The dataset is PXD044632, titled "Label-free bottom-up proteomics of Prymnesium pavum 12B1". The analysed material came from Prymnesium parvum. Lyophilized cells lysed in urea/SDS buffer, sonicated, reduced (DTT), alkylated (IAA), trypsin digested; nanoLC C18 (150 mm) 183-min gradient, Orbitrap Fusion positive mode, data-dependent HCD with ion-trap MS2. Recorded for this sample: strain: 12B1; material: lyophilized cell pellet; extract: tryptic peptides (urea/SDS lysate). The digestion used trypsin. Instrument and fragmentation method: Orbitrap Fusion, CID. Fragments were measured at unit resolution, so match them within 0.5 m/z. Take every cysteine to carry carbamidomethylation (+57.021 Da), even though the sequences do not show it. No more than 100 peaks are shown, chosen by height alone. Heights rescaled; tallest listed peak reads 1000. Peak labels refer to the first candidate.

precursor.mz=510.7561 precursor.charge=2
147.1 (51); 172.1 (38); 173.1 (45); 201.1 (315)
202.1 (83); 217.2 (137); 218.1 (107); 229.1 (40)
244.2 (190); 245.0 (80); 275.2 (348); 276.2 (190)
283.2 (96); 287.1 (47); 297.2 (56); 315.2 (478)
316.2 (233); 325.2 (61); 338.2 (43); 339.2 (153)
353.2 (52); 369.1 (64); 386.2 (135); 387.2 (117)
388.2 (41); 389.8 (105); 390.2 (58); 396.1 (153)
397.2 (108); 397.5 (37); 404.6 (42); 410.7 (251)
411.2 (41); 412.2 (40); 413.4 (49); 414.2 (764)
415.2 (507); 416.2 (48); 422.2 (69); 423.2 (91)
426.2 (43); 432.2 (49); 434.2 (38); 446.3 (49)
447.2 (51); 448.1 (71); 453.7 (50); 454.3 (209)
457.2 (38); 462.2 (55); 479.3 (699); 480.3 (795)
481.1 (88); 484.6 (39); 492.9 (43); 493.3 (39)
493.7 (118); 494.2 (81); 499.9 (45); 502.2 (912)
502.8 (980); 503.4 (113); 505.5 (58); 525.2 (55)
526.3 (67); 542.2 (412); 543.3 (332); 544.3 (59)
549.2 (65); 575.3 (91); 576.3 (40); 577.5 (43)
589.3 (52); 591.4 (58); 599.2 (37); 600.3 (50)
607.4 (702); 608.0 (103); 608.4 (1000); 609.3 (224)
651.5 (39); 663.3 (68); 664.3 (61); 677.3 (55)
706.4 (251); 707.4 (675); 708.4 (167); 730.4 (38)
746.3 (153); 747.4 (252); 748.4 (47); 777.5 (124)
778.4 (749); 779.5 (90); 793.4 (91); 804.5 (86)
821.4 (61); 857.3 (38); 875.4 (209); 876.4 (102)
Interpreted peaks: 147.1 = y1; 218.1 = y2; 275.2 = y3; 422.2 = y4; 479.3 = y5; 607.4 = y6; 706.4 = y7; 777.5 = y8; 244.2 = b3; 315.2 = b4; 414.2 = b5; 542.2 = b6; 599.2 = b7; 746.3 = b8; 462.2 = y5-NH3; 297.2 = b4-H2O; 396.1 = b5-H2O; 525.2 = b6-NH3; 857.3 = b10-NH3; 287.1 = a4; 386.2 = a5
Sequence: GGEAVQGFGAK, firm
Calculated mass: 1019.5036 Da | Mass error: -5.8 ppm | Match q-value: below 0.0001 | Protein's organism: Prymnesium parvum | Observed mass: 1019.498 Da